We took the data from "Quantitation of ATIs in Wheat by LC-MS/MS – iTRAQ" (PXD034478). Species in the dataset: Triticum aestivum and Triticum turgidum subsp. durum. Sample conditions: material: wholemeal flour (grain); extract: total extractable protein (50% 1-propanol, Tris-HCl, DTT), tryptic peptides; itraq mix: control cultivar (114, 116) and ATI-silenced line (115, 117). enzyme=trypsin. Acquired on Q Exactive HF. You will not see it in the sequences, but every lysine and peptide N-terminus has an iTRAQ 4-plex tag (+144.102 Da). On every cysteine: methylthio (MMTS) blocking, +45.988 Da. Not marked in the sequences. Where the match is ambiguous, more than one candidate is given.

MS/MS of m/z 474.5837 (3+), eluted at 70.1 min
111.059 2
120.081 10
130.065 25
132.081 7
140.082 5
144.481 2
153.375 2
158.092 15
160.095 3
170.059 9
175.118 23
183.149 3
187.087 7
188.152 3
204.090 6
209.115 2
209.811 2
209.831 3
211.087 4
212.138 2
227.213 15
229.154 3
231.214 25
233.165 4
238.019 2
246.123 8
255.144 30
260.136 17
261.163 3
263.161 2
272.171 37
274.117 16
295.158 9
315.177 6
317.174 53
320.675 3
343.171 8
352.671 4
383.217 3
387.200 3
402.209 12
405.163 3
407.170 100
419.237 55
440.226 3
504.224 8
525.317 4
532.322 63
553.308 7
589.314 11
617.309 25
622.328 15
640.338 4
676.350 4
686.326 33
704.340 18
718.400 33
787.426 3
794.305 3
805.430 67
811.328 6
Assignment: DM(+15.99)PLSWIFPR, 0.99
Modified residues: oxidation on M2
Chemical formula: C64[13C]3H100N15[15N]O16S
Cleavages seen: 9 of 9
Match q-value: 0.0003
Stretches of unproven order: none
Annotated peaks: 120.08 [immonium F], 158.09 [y1-NH3], 175.12 [y1], 246.12 [int(SW-CO)], 255.14 [y2-NH3], 260.14 [b1], 272.17 [y2], 274.12 [int(SW)], 343.17 [b2-CH4SO], 387.20 [int(LSW)], 402.21 [y3-NH3], 407.17 [b2], 419.24 [y3], 440.23 [b3-CH4SO], 504.22 [b3], 532.32 [y4], 553.31 [b4-CH4SO], 589.31 [a4], 617.31 [b4], 640.34 [b5-CH4SO], 686.33 [b5-H2O], 704.34 [b5], 718.40 [y5], 787.43 [y6-H2O], 805.43 [y6]